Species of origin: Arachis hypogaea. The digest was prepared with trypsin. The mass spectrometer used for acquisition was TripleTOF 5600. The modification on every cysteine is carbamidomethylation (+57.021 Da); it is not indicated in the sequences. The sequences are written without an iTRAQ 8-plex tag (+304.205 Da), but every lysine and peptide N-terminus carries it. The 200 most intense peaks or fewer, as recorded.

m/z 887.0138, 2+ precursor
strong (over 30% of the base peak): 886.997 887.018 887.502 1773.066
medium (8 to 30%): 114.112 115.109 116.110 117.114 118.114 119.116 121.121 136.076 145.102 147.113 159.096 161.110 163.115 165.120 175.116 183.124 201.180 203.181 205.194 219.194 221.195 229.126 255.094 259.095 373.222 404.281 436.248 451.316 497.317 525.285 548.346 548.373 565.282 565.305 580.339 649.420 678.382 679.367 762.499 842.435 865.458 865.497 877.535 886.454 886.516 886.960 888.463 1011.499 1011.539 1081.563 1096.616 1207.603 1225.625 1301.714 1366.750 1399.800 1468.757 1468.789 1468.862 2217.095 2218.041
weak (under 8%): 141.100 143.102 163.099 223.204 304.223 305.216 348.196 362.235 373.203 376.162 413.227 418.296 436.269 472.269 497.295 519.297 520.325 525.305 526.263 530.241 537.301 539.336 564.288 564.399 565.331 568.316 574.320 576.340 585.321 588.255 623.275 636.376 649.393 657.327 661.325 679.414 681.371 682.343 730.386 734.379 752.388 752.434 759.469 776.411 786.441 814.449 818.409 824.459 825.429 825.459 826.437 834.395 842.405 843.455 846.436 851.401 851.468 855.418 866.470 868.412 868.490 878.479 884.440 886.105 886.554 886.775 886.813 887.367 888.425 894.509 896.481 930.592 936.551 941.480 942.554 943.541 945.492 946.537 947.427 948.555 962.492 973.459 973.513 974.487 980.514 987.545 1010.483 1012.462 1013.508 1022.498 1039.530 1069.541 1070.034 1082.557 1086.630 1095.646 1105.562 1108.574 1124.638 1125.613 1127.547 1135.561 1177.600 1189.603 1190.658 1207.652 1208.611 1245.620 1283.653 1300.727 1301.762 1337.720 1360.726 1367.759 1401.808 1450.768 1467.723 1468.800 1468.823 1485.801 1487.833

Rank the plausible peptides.
MELFADITPK
Confidence in the match: 99%

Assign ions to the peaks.
y2 = 548.373 | tag reporter = 114.112 | y1 = 451.316 | tag reporter = 115.109 | tag reporter = 121.121 | b8 = 1225.625 | b2 = 565.305 | tag reporter = 118.114 | b3 = 678.382 | b1 = 436.248 | tag reporter = 116.110 | tag reporter = 117.114 | tag reporter = 119.116 | y5 = 877.535 | y3 = 649.420 | y4 = 762.499 | b6 = 1011.499 | whole tag = 305.216 | b4 = 825.459 | p-NH3 2+ = 878.479 | y7 = 1095.646 | a2 = 537.301 | b5 = 896.481 | a5 = 868.490 | y6 = 948.555 | b8-H2O = 1207.652